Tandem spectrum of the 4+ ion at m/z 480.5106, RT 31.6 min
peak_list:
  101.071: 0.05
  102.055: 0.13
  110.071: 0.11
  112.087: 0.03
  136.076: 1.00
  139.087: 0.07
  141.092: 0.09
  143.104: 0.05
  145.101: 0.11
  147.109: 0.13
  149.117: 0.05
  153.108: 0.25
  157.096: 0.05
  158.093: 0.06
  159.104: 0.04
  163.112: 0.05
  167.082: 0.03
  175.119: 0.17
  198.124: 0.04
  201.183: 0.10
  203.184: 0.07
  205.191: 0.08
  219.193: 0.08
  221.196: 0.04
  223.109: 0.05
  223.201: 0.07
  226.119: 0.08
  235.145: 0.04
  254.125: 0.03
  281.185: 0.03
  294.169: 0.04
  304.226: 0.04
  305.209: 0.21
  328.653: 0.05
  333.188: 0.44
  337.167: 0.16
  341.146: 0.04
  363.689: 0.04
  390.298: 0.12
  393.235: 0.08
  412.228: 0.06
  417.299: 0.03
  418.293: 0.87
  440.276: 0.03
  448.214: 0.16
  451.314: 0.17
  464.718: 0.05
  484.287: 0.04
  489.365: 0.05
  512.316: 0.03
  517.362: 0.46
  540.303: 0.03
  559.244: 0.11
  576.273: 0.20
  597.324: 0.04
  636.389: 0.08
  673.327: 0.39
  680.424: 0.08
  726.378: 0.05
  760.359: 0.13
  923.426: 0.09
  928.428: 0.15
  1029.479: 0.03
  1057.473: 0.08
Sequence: RHVFGESDELIGQK[+304.2054]
Confidence in the match: fairly high, 90%
Chemical formula: C77[13C]7H135N24[15N]O26
Monoisotopic mass: 1918.0215 Da
Matched intensity: 15%
Bond coverage: 9 of 13
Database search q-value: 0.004
Precursor neutral mass: 1918.013 Da
Stretches of unproven order: R1-H2, S7-D8, G12-Q13
Fragment annotation:
mz,ion
101.071,immonium Q
102.055,immonium E
110.071,immonium H
112.087,immonium R-NH3
294.169,b2
363.689,b6++
393.235,b3
451.314,y1
464.718,b8++
540.303,b4
597.324,b5
636.389,y3
726.378,b6
928.428,b8
1029.479,a9
1057.473,b9

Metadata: The sample originates from Capra hircus. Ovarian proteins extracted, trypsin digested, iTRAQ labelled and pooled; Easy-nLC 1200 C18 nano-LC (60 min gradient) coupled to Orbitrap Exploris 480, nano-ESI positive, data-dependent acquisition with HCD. Protein digestion was performed with trypsin.